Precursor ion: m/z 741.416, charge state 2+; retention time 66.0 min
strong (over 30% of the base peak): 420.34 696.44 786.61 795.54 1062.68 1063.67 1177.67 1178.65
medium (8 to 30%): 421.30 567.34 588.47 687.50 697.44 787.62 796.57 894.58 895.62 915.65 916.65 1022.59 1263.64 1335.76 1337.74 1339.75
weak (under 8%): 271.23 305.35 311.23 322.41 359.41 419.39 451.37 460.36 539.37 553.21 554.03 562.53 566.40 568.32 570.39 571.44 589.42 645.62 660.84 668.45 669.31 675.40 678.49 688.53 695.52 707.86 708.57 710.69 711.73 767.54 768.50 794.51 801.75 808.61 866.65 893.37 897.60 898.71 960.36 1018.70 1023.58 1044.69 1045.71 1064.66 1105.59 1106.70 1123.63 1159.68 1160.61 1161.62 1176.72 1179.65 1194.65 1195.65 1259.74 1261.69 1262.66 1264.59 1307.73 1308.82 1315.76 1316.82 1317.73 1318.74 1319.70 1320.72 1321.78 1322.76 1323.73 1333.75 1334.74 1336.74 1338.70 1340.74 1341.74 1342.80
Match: [iTRAQ8plex]-DFEVVQTALR
Chance of being right: 99%
Also possible: none close
Mods: an iTRAQ 8-plex tag on the N-terminus; Formula: C59[13C]7H108N17[15N]O20; Explained intensity: 77%; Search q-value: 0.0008; Precursor neutral mass: 1480.817 Da; Residues the ladder does not order: none
Peak assignments:
ion	m/z
y2-17	271.23
y3	359.41
b1	420.34
b1 isotope	421.30
y4	460.36
a2	539.37
b2	567.34
b2 isotope	568.32
y5-18	570.39
y5-17	571.44
y5	588.47
y5 isotope	589.42
a3	668.45
y6	687.50
y6 isotope	688.53
b3	696.44
b3 isotope	697.44
a4	767.54
y7	786.61
y7 isotope	787.62
b4	795.54
b4 isotope	796.57
b5	894.58
b5 isotope	895.62
y8-18	897.60
y8-18 isotope	898.71
y8	915.65
y8 isotope	916.65
b6	1022.59
b6 isotope	1023.58
y9-18	1044.69
y9-17	1045.71
y9	1062.68
y9 isotope	1063.67
b7-18	1105.59
b7	1123.63
b8-18	1176.72
b8-17	1177.67
b8-17 isotope	1178.65
b8	1194.65
b8 isotope	1195.65
b9	1307.73
b9 isotope	1308.82

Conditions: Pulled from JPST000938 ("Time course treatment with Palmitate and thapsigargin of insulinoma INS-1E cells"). Material from Rattus rattus was analysed. Conditions of this sample: material: INS-1E insulinoma cells; strain: INS-1E. Protein digestion was performed with trypsin. The measurements used LTQ Orbitrap Velos as the mass spectrometer and CID for fragmentation. Fragment tolerance: 0.5 m/z.